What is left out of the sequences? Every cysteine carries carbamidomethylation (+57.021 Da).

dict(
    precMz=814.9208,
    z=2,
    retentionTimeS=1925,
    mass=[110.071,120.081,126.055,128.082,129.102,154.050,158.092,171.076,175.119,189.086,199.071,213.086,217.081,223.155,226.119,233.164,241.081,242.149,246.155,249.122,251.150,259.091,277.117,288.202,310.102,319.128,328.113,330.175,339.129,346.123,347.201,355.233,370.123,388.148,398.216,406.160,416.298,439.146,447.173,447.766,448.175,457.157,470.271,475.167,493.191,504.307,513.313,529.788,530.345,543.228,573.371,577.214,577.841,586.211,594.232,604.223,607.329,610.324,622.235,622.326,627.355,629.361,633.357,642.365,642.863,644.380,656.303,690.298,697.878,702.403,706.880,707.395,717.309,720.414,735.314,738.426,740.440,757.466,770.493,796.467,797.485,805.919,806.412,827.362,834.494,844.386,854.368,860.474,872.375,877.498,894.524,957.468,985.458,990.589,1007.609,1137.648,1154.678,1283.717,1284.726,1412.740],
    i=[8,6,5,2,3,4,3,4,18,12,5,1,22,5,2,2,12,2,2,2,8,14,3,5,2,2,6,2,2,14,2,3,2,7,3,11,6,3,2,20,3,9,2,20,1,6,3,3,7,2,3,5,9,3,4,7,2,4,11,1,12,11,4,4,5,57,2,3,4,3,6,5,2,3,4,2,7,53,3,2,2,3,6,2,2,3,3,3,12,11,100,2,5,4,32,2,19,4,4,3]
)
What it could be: {"SEEEFIHINNKLR": 0.99}
Modifications: none
Backbone bonds with an ion: 10 of 12
Protein's organism: Homo sapiens
Precursor neutral mass: 1627.827 Da
Matched peaks:
m/z 110.071: immonium H
m/z 120.081: immonium F
m/z 158.092: y1-NH3
m/z 175.119: y1
m/z 189.086: a2
m/z 199.071: b2-H2O
m/z 217.081: b2
m/z 223.155: internal IH-CO
m/z 241.081: internal EE-H2O
m/z 249.122: internal EF-CO
m/z 251.150: internal IH
m/z 259.091: internal EE
m/z 277.117: internal EF
m/z 288.202: y2
m/z 328.113: b3-H2O
m/z 346.123: b3
m/z 388.148: internal EEF-H2O
m/z 398.216: internal FIH
m/z 406.160: internal EEF
m/z 416.298: y3
m/z 447.173: a4
m/z 447.766: y7 2+
m/z 457.157: b4-H2O
m/z 470.271: internal INNK
m/z 475.167: b4
m/z 504.307: y8 2+
m/z 513.313: y4-NH3
m/z 577.841: y9 2+
m/z 604.223: b5-H2O
m/z 622.235: b5
m/z 627.355: y5-NH3
m/z 633.357: y10-H2O 2+
m/z 642.365: y10 2+
m/z 642.863: y10 2+ iso1
m/z 644.380: y5
m/z 697.878: y11-H2O 2+
m/z 706.880: y11 2+
m/z 717.309: b6-H2O
m/z 735.314: b6
m/z 740.440: y6-NH3
m/z 757.466: y6
m/z 805.919: parent-H2O 2+
m/z 806.412: parent-NH3 2+
m/z 844.386: a7
m/z 854.368: b7-H2O
m/z 872.375: b7
m/z 877.498: y7-NH3
m/z 894.524: y7
m/z 957.468: a8
m/z 985.458: b8
m/z 990.589: y8-NH3
m/z 1007.609: y8
m/z 1137.648: y9-NH3
m/z 1154.678: y9
m/z 1283.717: y10
m/z 1284.726: y10 iso1

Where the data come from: Taxon: Homo sapiens. Proteolysis was carried out with trypsin. The data were collected using HCD fragmentation.